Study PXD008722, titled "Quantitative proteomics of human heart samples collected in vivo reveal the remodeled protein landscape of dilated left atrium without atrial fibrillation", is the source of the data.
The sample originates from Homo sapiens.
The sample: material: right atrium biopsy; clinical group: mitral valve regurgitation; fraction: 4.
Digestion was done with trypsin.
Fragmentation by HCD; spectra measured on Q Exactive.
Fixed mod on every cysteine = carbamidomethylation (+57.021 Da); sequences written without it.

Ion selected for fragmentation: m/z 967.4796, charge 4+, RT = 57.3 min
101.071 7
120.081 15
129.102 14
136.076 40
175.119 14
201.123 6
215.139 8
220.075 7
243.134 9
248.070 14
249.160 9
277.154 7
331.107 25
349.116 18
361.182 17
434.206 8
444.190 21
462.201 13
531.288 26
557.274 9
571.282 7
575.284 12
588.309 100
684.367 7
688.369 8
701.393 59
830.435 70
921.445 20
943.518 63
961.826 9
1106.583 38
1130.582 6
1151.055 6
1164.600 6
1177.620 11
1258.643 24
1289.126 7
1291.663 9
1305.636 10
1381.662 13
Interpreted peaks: 588.31 y6, 830.44 y8, 943.52 y9, 701.39 y7, 136.08 Y immonium, 1106.58 y10, 531.29 y5, 331.11 b3-H2O, 1258.64 b11, 444.19 b4-H2O, 921.45 b16++, 349.12 b3, 361.18 y3, 120.08 F immonium, 248.07 b2, 175.12 y1, 462.20 b4, 575.28 b5, 1177.62 y11, 557.27 b5-H2O, 243.13 int LE, 249.16 int YL-CO, 1291.66 y12, 688.37 b6, 215.14 int TI, 434.21 a4, 101.07 Q immonium, 684.37 y7-NH3, 571.28 y6-NH3, 220.08 a2, 277.15 int YL, 1151.06 b20++, 1130.58 b10
Peptide call: CSTILLQGKEQPLDEEMKEAFQNAYLELGGLGER
Estimated confidence: 99%
Bond coverage: 19 of 33
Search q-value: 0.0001
Observed mass: 3865.889 Da
Order taken from the database: C1-S2, Q7-E10, P12-E16, M17-A20, F21-Q22, G30-L31, G32-E33